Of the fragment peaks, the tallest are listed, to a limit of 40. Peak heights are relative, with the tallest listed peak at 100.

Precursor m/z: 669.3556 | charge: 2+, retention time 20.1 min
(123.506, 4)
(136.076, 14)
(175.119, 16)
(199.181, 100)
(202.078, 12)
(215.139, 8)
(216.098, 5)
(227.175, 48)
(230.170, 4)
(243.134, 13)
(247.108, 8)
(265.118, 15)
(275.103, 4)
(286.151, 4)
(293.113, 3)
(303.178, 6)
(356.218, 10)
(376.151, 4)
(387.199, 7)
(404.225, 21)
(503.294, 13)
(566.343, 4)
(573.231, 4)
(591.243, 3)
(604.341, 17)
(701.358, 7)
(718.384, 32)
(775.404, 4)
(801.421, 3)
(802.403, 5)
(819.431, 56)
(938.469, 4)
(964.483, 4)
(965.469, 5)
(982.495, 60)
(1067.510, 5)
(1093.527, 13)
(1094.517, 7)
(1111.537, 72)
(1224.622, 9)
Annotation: y1 at 175.12, y2 at 303.18, y3 at 404.23, y4 at 503.29, y5 at 604.34, y6 at 718.38, y7 at 819.43, y8 at 982.50, y9 at 1111.54, y10 at 1224.62, b2 at 227.18, b3 at 356.22, y2-NH3 at 286.15, y3-NH3 at 387.20, y6-NH3 at 701.36, y7-H2O at 801.42, y7-NH3 at 802.40, y8-H2O at 964.48, y8-NH3 at 965.47, y9-H2O at 1093.53, y9-NH3 at 1094.52, a2 at 199.18, internal LE-CO at 215.14, internal TN at 216.10, internal LE at 243.13, internal YT-H2O at 247.11, internal YT at 265.12, internal EY-H2O at 275.10, internal EY at 293.11, imm. Y at 136.08
ID: LLEYTNTVTQR
Probability: 0.99
Other possibilities: none found
PTMs: none
Formula: C58H96N16O20
Theoretical neutral mass: 1336.6987 Da
Precursor error: -1.5 ppm
Matched intensity: 93%
Cleavages seen: 10 of 10

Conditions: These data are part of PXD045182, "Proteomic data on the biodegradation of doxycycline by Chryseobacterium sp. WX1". The sample was sourced from Chryseobacterium sp. P567. Sample details: strain: WX1; material: cells; time: 24 h; medium: doxycycline degradation medium. Enzyme: trypsin. Mass spectrometer: Orbitrap Exploris 480. Fragmentation method: HCD.